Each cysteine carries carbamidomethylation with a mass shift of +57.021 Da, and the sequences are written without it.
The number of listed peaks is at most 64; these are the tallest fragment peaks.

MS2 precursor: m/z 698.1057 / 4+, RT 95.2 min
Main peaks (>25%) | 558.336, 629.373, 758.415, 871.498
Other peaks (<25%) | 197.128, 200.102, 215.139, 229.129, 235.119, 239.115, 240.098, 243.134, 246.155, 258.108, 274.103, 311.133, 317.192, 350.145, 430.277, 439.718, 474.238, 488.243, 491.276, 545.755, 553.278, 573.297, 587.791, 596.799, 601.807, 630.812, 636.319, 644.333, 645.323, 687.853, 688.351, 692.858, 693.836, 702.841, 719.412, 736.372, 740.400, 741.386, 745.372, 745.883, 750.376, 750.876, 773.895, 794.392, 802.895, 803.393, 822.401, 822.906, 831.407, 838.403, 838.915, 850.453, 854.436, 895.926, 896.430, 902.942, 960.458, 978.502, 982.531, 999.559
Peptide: DPHTFLQGGHVAGSLSGEQIEAQIAAR - 0.99
PTMs: none; Matched intensity: 69%; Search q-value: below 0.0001; Observed mass: 2788.394 Da; Residues the ladder does not order: D1-H3, T4-G8, G9-H10, V11-A12, G13-S14, L15-S16, A26-R27
Peaks accounted for: 758.415 (y7) | 629.373 (y6) | 871.498 (y8) | 558.336 (y5) | 317.192 (y3) | 430.277 (y4) | 235.119 (int. PH) | 246.155 (y2) | 702.841 (b14++) | 999.559 (y9) | 350.145 (b3) | 896.430 (b8) | 545.755 (b10++) | 200.102 (int. AQ) | 239.115 (int. HT) | 850.453 (y17++) | 822.906 (b17-H2O++ isotope) | 741.386 (y7-NH3) | 274.103 (int. SGE) | 831.407 (b17++) | 740.400 (y7-H2O) | 243.134 (int. IE) | 491.276 (y9-H2O++) | 803.393 (b16++ isotope) | 750.876 (b15-H2O++ isotope) | 750.376 (b15-H2O++) | 240.098 (int. EQ-H2O) | 630.812 (b12++) | 802.895 (b16++) | 822.401 (b17-H2O++) | 982.531 (y9-NH3) | 258.108 (int. EQ) | 895.926 (b18++) | 215.139 (int. IE-CO) | 229.129 (y2-NH3)

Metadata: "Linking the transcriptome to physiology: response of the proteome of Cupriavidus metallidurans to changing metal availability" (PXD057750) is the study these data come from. Sampled organism(s): Cupriavidus metallidurans CH34. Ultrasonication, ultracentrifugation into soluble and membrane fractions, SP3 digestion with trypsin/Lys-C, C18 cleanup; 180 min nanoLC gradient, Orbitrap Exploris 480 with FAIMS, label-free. Recorded for this sample: medium: Tris-buffered mineral salt medium with sodium gluconate. The proteins had been digested by trypsin. Tandem mass spectra were obtained on Orbitrap Exploris 480 by means of HCD fragmentation.